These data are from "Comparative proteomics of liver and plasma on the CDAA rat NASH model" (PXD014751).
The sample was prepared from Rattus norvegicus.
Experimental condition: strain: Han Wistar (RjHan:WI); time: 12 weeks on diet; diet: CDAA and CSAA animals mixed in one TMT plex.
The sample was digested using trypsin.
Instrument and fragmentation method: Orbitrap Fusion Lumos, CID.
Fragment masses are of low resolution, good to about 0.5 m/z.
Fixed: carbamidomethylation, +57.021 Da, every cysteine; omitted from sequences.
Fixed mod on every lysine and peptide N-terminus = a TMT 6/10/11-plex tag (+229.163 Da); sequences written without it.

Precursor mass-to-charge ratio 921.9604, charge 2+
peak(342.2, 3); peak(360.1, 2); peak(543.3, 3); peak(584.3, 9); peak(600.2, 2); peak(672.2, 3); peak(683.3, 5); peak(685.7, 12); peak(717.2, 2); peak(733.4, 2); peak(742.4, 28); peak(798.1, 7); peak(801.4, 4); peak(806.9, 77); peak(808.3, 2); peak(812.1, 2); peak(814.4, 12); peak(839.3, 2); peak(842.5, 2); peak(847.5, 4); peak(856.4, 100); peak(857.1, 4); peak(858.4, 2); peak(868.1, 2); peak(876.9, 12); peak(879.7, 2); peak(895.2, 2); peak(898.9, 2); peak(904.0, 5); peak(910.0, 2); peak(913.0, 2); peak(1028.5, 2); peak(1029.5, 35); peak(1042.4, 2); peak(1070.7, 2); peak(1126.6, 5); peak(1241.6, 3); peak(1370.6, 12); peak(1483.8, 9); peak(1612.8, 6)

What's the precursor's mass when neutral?
Using (m/z − 1.00728) × 2, the mass is 1841.906 Da.

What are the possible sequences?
{"AIEEEGGNPDEIEVI": "very strong"}

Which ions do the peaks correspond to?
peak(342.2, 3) y3-18; peak(360.1, 2) ?; peak(543.3, 3) b3; peak(584.3, 9) y5-18; peak(600.2, 2) ?; peak(672.2, 3) b4; peak(683.3, 5) ?; peak(685.7, 12) ?; peak(717.2, 2) y6; peak(733.4, 2) ?; peak(742.4, 28) ?; peak(798.1, 7) ?; peak(801.4, 4) b5; peak(806.9, 77) ?; peak(808.3, 2) ?; peak(812.1, 2) ?; peak(814.4, 12) y7; peak(839.3, 2) ?; peak(842.5, 2) ?; peak(847.5, 4) ?; peak(856.4, 100) ?; peak(857.1, 4) ?; peak(858.4, 2) ?; peak(868.1, 2) ?; peak(876.9, 12) ?; peak(879.7, 2) ?; peak(895.2, 2) ?; peak(898.9, 2) ?; peak(904.0, 5) ?; peak(910.0, 2) ?; peak(913.0, 2) ?; peak(1028.5, 2) ?; peak(1029.5, 35) b8; peak(1042.4, 2) y10; peak(1070.7, 2) ?; peak(1126.6, 5) b9; peak(1241.6, 3) b10; peak(1370.6, 12) b11; peak(1483.8, 9) b12; peak(1612.8, 6) b13

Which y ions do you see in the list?
y6, y7 and y10.